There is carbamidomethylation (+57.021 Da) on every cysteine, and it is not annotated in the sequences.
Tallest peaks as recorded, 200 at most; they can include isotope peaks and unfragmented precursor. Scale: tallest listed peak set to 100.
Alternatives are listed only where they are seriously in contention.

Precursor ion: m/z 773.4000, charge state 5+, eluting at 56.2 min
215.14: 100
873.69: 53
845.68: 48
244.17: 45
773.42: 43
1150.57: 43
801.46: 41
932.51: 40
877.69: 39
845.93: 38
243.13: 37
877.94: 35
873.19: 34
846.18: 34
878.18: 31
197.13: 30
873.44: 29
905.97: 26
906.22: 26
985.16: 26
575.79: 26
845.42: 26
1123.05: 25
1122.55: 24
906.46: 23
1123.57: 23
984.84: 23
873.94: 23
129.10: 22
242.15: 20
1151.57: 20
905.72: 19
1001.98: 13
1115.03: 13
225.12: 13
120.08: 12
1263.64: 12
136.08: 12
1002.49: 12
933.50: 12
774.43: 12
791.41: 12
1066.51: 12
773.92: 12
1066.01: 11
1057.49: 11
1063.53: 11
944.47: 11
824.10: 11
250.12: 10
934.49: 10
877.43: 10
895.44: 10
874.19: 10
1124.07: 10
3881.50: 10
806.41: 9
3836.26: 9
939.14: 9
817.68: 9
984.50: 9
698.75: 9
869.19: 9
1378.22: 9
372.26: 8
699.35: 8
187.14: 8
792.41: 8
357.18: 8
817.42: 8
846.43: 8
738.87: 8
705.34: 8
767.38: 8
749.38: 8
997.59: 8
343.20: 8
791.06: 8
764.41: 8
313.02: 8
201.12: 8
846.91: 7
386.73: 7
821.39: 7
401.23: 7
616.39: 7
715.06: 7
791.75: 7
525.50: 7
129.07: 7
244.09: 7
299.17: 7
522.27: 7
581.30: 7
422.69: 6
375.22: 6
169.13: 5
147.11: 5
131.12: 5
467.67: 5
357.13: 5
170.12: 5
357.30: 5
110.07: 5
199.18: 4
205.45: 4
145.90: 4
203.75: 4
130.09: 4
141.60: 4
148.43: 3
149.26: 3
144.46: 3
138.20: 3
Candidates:
1. EIIQDVTLHDLDVANARPQGGQDILSMMGQLMKPK via the M+1 peak - 0.80
Measured neutral mass: 3861.964 Da (M+1 peak)
Annotated peaks: 215.14 is a2, 244.17 is y2, 1150.57 is y10, 801.46 is y7, 932.51 is y8, 243.13 is b2, 575.79 is y10²⁺, 129.10 is y1-H2O, 1151.57 is y10 13C, 225.12 is b2-H2O, 1263.64 is y11, 1063.53 is y9, 824.10 is y23³⁺, 372.26 is y3, 357.18 is int(IQD), 767.38 is y21³⁺, 791.06 is b22³⁺, 401.23 is y7²⁺, 616.39 is y5, 299.17 is int(GQL), 581.30 is b5-H2O, 147.11 is y1, 110.07 is Imm-H, 130.09 is y1-NH3

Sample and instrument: Source species: Homo sapiens. Protease: trypsin. The spectra were recorded with HCD fragmentation.